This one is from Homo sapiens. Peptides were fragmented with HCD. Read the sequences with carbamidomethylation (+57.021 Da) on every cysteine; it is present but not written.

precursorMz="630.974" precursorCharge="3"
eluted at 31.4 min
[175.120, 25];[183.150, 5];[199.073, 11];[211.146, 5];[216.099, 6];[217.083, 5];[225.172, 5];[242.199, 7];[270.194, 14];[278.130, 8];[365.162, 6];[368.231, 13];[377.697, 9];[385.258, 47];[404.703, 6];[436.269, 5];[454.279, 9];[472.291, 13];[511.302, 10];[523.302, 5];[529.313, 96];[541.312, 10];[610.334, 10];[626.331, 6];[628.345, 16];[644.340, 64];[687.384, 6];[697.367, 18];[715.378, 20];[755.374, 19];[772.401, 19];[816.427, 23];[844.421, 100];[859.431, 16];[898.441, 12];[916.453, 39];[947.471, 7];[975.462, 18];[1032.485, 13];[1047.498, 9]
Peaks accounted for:
  175.12 y1
  385.26 y3
  472.29 y4
  529.31 y5
  644.34 y6
  772.40 y7
  859.43 y8
  916.45 y9
  1047.50 y10
  270.19 b2
  454.28 b4
  541.31 b5
  628.35 b6
  715.38 b7
  844.42 b8
  975.46 b9
  1032.49 b10
  368.23 y3-NH3
  511.30 y5-H2O
  626.33 y6-H2O
  755.37 y7-NH3
  377.70 y7-H2O++
  898.44 y9-H2O
  436.27 b4-H2O
  523.30 b5-H2O
  610.33 b6-H2O
  697.37 b7-H2O
  242.20 a2
  687.38 a7
  816.43 a8
  947.47 a9
  183.15 LP-CO internal
  199.07 SE-H2O internal
  211.15 LP internal
  216.10 SQ internal
  217.08 SE internal
What it could be:
1. RLPSSSSEMGSQDGSPLR (prob. 0.99)
Modified residues: none | Formula: C75H127N25O30S | Theoretical neutral mass: 1889.8901 Da | Share of listed intensity explained: 97% | Cleavages seen: 14 of 17 | Order not shown by the fragments: R1-L2, P3-S4, P16-L17